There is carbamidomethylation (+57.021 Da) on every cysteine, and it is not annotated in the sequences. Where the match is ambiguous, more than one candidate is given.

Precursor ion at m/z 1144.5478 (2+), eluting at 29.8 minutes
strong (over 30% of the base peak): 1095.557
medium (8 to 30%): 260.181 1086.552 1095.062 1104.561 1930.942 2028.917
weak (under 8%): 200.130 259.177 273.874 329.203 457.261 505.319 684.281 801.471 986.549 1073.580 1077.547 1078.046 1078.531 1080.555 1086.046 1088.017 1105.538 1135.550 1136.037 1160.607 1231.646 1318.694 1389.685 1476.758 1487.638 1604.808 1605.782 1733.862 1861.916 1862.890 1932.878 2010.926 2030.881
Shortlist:
1. R[+6.0201]PS[+79.9663]QEQSASASSGQPQAPLNR[+6.0201]	firm
Monoisotopic mass: 2287.0745 Da
Mass error: +2.9 ppm
Explained intensity: 74%
Bond coverage: 12 of 20
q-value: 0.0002
Organism: Homo sapiens
Neutral mass: 2287.081 Da
Identified fragments:
b2	260.181
b3-H3PO4	329.203
b4-H3PO4	457.261
y4	505.319
b5	684.281
y7	801.471
y9	986.549
y10	1073.580
p-H3PO4++	1095.557
p-H2O++	1135.550
p-NH3++	1136.037
y11	1160.607
y12	1231.646
y13	1318.694
y15	1476.758
b14	1487.638
y16	1604.808
y17	1733.862
y18	1861.916
y19-H3PO4	1930.942
y19-H2O	2010.926
y19	2028.917

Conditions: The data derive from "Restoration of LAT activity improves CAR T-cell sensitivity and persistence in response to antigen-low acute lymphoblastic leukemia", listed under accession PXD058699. The material is from Homo sapiens. Sample conditions: strain: Jurkat (CD22BBz CAR clone) co-incubated with NALM6; material: cells; time: 15 min co-incubation; extract: phosphopeptides (TiO2 and Fe-NTA enrichment); fraction: high pH fraction 6. Protease: trypsin. These are HCD spectra acquired on Q Exactive HF-X.